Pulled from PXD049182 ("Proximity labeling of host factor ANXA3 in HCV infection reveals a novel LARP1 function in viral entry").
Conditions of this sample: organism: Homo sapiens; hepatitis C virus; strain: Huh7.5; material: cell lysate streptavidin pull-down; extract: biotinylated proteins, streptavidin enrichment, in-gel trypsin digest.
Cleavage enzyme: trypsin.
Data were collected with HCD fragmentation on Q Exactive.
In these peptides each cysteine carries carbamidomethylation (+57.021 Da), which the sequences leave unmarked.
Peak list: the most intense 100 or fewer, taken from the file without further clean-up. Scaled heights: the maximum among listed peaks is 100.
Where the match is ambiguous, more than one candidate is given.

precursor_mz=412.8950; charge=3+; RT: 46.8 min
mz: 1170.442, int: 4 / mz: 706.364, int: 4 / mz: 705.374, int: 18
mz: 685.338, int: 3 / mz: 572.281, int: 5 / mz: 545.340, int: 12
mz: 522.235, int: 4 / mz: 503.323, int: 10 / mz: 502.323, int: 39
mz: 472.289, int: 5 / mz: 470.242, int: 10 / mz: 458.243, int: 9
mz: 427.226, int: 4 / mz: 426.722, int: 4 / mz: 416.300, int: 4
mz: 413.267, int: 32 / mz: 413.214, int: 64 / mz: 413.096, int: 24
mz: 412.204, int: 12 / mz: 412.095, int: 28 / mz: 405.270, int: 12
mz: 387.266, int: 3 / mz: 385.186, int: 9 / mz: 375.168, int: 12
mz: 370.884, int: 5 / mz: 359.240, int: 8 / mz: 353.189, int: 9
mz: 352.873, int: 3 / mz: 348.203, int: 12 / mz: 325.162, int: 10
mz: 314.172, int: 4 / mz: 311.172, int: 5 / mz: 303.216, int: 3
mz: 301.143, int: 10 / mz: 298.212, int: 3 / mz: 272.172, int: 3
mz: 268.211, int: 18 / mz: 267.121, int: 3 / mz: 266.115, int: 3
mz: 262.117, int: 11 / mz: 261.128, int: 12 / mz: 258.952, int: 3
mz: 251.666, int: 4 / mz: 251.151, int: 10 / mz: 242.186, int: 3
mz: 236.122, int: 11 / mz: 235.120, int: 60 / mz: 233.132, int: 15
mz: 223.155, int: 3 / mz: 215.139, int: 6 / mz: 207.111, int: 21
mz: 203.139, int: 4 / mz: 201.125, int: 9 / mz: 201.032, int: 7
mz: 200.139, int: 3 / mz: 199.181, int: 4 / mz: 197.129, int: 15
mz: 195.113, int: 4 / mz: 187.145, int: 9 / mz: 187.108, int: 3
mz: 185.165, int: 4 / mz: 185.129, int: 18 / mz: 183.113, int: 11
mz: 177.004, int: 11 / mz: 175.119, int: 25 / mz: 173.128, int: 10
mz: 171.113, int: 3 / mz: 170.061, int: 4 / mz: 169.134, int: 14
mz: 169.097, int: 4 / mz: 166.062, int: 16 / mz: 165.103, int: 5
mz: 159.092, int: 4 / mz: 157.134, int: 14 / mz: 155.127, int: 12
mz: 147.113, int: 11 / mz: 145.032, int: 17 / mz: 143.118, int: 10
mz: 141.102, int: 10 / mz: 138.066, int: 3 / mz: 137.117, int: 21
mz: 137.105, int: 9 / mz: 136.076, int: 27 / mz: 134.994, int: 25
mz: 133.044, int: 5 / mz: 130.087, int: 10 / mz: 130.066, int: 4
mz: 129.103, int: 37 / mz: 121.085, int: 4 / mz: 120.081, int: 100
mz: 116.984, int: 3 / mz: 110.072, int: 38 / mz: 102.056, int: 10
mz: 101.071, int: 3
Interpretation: M[+15.9949]LNFNVPHIK[+8.0142]
P(correct): 99%
Mods: oxidation on M1 and a heavy SILAC label on K10; Elemental formula: C50[13C]6H89N13[15N]2O14S; Theoretical neutral mass: 1235.6576 Da; Precursor error: +4.5 ppm; Matched intensity: 31%; Bond coverage: 7 of 9; Measured neutral mass: 1235.663 Da; Order not shown by the fragments: M1-L2, N5-V6
Ion assignments:
imm H 110.072
imm F 120.081
imm F iso1 121.085
y1-H2O 137.117
y1 155.127
b2-CH4SO 197.129
y3^2 203.139
a2 233.132
y4^2 251.666
b2 261.128
y2 268.211
b3-CH4SO 311.172
internal PHI 348.203
b3 375.168
y3 405.270
b4-CH4SO 458.243
y4 502.323
y4 iso1 503.323
b4 522.235
b5-CH4SO 572.281